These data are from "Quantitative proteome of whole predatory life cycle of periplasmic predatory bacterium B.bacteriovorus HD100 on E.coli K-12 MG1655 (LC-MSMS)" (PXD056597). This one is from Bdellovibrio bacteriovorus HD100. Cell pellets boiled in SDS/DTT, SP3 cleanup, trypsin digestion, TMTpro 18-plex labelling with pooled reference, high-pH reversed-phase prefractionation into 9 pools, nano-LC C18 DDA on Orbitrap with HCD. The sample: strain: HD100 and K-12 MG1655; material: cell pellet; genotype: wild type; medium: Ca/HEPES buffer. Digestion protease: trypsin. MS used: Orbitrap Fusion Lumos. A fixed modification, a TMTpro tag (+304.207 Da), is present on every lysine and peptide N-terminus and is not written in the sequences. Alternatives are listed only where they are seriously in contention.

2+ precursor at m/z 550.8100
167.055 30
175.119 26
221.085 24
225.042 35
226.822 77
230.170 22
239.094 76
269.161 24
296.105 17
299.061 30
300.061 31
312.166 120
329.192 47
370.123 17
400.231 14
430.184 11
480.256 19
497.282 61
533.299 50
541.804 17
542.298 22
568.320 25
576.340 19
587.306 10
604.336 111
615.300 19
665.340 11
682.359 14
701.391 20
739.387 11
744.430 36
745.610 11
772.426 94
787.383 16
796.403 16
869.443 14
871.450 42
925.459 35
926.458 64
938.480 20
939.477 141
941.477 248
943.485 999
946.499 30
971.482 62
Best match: GGNAPAPGR
Reliability: very strong, 99%
Lower-ranked matches: none
PTMs: only the fixed ones | Bonds covered: 7 of 8 | Protein: Putative secreted nuclease (Bd3507, Q6MHN3) | Position in protein: 127-135 | Protein's organism: Bdellovibrio bacteriovorus | Precursor neutral mass: 1099.605 Da
Peak labels:
y1	175.119
y3-17	312.166
y3	329.192
y4	400.231
y5-17	480.256
y5	497.282
b3	533.299
prec-18(2+)	541.804
prec-17(2+)	542.298
y6	568.320
a4	576.340
b4-17	587.306
b4	604.336
y7-17	665.340
y7	682.359
b5	701.391
y8	739.387
a6	744.430
b6	772.426